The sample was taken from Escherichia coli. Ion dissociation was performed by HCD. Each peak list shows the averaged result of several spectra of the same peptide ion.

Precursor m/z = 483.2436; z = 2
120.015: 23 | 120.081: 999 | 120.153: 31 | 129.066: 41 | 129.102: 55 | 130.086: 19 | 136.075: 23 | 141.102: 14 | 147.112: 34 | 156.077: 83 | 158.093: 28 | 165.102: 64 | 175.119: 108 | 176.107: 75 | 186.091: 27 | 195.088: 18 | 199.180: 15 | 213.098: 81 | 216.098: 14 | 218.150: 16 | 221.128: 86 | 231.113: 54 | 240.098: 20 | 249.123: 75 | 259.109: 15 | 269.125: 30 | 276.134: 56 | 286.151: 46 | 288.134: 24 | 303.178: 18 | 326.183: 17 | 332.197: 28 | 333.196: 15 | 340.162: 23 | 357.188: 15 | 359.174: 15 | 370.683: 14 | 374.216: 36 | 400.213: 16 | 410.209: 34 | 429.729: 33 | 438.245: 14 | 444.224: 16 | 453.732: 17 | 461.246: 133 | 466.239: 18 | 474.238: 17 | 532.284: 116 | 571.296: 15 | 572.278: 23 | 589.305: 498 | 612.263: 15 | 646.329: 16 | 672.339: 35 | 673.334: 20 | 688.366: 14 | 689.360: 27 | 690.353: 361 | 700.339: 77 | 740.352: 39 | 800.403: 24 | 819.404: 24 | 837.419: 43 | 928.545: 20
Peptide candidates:
* GAFTGASAQR (0.99)
Monoisotopic mass: 964.4726 Da | Intensity explained: 73% | Bond coverage: 8 of 9 | Protein match: Formate hydrogenlyase transcriptional activator FhlA (fhlA, P19323) | Location: 456-465
Peak identities: {"175.119": "y1", "303.178": "y2", "374.216": "y3", "461.246": "y4", "532.284": "y5", "589.305": "y6", "690.353": "y7", "837.419": "y8", "129.066": "b2", "276.134": "b3", "158.093": "y1-NH3", "286.151": "y2-NH3", "357.188": "y3-NH3", "444.224": "y4-NH3", "571.296": "y6-H2O", "572.278": "y6-NH3", "672.339": "y7-H2O", "819.404": "y8-H2O", "410.209": "y8-H2O 2+", "359.174": "b4-H2O", "474.238": "precursor-H2O 2+", "216.098": "internal GAS", "221.128": "internal FT-CO", "231.113": "internal FT-H2O", "249.123": "internal FT", "120.081": "imm. F", "673.334": "y7-H2O M+1"}